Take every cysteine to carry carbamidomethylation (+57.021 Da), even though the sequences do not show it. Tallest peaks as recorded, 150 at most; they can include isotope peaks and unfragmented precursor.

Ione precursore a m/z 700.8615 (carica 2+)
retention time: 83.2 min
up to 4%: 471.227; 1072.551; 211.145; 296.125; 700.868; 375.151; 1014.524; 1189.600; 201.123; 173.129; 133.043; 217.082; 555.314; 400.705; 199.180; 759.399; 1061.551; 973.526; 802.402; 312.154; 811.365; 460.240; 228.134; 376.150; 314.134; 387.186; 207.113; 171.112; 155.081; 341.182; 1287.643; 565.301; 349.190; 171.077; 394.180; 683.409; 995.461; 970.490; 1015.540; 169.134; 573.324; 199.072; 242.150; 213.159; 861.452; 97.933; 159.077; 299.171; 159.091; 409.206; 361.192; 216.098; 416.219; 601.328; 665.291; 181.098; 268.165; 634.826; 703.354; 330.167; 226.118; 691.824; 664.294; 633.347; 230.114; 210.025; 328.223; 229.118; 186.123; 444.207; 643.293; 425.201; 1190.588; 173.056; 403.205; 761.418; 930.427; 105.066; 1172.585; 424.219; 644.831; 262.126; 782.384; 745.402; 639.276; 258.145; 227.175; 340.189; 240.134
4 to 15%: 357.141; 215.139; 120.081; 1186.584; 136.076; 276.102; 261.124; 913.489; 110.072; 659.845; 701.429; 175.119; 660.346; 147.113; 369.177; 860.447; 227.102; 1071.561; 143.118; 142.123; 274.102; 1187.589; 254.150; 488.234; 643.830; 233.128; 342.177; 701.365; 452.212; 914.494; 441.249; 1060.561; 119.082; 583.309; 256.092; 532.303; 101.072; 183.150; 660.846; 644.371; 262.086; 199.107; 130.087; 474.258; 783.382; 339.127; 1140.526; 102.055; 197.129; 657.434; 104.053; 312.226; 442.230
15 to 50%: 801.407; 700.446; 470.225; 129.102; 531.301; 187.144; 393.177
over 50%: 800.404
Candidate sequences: {"ITDGTIPGDVAWR": "99%"}
Modified residues: none
Precursor error: -0.8 ppm
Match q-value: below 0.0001
Protein match: Alanine--tRNA ligase (NEMVEDRAFT_v1g189992, A7SHU9)
Position in protein: 399-411
Neutral mass: 1399.708 Da
Residues the ladder does not order: G8-D9, V10-A11
Fragment assignments: 800.404 y_7 | 801.407 y_7 isotope | 470.225 b_5-H2O | 531.301 y_4 | 187.144 a_2 | 215.139 b_2 | 1186.584 y_11 | 913.489 y_8 | 175.119 y_1 | 369.177 b_4-H2O | 1071.561 y_10 | 274.102 internal TDG | 1187.589 y_11 isotope | 488.234 b_5 | 914.494 y_8 isotope | 583.309 b_6-H2O | 256.092 internal TDG-H2O | 532.303 y_4 isotope | 783.382 y_7-NH3 | 197.129 b_2-H2O | 471.227 b_5-H2O isotope | 375.151 internal TDGT | 1014.524 y_9 | 400.705 y_7++ | 312.154 b_3-H2O | 460.240 a_5 | 387.186 b_4 | 1287.643 y_12 | 573.324 a_6 | 159.091 immonium W | 361.192 y_2 | 601.328 b_6 | 268.165 internal IPG | 703.354 y_6 | 330.167 b_3 | 782.384 y_7-H2O

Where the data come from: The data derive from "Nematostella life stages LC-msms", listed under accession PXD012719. Sampled organism(s): Nematostella vectensis. Enzymatic digestion was performed using trypsin. Spectra from Q Exactive, fragmentation method HCD.